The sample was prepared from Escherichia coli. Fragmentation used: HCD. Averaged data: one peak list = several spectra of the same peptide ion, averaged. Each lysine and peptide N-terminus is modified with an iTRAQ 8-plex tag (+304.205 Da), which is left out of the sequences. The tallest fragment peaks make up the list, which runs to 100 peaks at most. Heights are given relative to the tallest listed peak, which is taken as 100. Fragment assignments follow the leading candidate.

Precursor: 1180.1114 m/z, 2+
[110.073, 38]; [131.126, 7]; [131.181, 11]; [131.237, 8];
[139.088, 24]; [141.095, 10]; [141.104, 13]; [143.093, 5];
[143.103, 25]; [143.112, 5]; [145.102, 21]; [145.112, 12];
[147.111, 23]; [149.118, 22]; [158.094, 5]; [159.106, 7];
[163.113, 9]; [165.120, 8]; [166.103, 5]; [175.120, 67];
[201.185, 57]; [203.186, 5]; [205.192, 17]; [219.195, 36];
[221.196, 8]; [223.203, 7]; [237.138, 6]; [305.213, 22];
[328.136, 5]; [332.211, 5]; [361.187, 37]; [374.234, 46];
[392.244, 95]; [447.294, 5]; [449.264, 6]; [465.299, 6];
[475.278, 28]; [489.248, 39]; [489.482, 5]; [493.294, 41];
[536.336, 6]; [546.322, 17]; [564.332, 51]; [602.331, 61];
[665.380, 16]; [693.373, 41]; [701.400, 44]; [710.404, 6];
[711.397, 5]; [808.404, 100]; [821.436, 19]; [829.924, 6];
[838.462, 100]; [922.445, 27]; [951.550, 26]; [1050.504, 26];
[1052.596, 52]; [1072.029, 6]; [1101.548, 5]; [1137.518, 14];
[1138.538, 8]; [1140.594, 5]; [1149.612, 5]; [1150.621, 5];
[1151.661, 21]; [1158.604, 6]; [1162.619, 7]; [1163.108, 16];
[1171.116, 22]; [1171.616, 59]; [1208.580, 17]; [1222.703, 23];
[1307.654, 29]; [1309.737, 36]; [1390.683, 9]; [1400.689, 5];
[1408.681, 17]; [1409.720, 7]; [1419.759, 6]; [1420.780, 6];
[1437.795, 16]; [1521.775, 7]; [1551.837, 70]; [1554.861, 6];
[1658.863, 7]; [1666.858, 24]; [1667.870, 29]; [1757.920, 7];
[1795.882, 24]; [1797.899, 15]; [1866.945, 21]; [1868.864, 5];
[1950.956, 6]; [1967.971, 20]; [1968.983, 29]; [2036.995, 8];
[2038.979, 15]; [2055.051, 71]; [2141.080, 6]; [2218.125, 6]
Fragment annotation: 110.073 = imm(H); 158.094 = y1-NH3; 175.120 = y1; 237.138 = HV internal; 305.213 = whole tag; 361.187 = y3; 392.244 = b1; 465.299 = a2; 475.278 = b2-H2O; 489.248 = y4; 493.294 = b2; 536.336 = a3; 546.322 = b3-H2O; 564.332 = b3; 602.331 = y5; 665.380 = a4; 693.373 = b4; 701.400 = y6; 710.404 = y13-H2O^2; 808.404 = b5; 821.436 = y7-NH3; 829.924 = b13^2; 838.462 = y7; 922.445 = b6; 951.550 = y8; 1050.504 = b7; 1052.596 = y9; 1137.518 = b8; 1138.538 = b8 M+1; 1151.661 = y10; 1171.116 = prec-H2O^2; 1171.616 = prec-NH3^2; 1208.580 = b9; 1222.703 = y11; 1307.654 = b10; 1309.737 = y12; 1390.683 = b11-H2O; 1408.681 = b11; 1419.759 = y13-H2O; 1420.780 = y13-NH3; 1437.795 = y13; 1521.775 = b12; 1551.837 = y14; 1658.863 = b13; 1666.858 = y15; 1667.870 = y15 M+1; 1757.920 = b14; 1795.882 = y16; 1866.945 = y17; 1950.956 = y18-NH3; 1967.971 = y18; 1968.983 = y18 M+1
Suggested sequence: STAEDNQSAVTIHVLQGER, probability 99%
Modifications: only the fixed ones
Molecular formula: C91[13C]7H163N30[15N]O36
Monoisotopic mass: 2358.2082 Da
Share of listed intensity explained: 71%
Cleavages seen: 17 of 18
Residues the ladder does not order: G17-E18